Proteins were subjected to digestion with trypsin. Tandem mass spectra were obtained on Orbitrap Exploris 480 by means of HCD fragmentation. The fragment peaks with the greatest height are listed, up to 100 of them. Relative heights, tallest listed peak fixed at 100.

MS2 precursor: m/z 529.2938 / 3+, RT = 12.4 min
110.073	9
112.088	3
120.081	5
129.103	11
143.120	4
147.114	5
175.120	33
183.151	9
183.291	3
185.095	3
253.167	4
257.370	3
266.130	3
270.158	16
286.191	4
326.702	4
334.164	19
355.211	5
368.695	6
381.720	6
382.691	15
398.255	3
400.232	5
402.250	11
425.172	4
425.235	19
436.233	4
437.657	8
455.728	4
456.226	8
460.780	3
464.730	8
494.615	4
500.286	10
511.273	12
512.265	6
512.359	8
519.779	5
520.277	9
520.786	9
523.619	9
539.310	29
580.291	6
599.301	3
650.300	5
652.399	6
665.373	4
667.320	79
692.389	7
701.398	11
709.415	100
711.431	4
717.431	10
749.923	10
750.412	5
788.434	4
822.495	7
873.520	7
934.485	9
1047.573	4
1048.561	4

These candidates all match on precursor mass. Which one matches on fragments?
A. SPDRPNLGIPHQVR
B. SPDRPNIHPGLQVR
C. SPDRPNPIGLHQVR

SPDRPNPIGLHQVR, candidate C. Matches among the b and y ions: 11 for A, 8 for B and 18 for C.

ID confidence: firm
Annotation:
| m/z | ion |
|---|---|
| 175.120 | y1+ |
| 402.250 | y3+ |
| 539.310 | y4+ |
| 270.158 | y4++ |
| 652.399 | y5+ |
| 326.702 | y5++ |
| 709.415 | y6+ |
| 355.211 | y6++ |
| 822.495 | y7+ |
| 701.398 | y12++ |
| 749.923 | y13++ |
| 500.286 | y13+++ |
| 185.095 | b2+ |
| 456.226 | b4+ |
| 667.320 | b6+ |
| 334.164 | b6++ |
| 382.691 | b7++ |
| 934.485 | b9+ |
| 1047.573 | b10+ |
| 692.389 | y6-NH3+ |
| 650.300 | b6-NH3+ |
| 523.619 | prec-NH3+++ |
| 266.130 | int HQ |
| 436.233 | int GLHQ |
| 580.291 | int PDRPN |
| 110.073 | Imm-H |
| 112.088 | Imm-R-NH3 |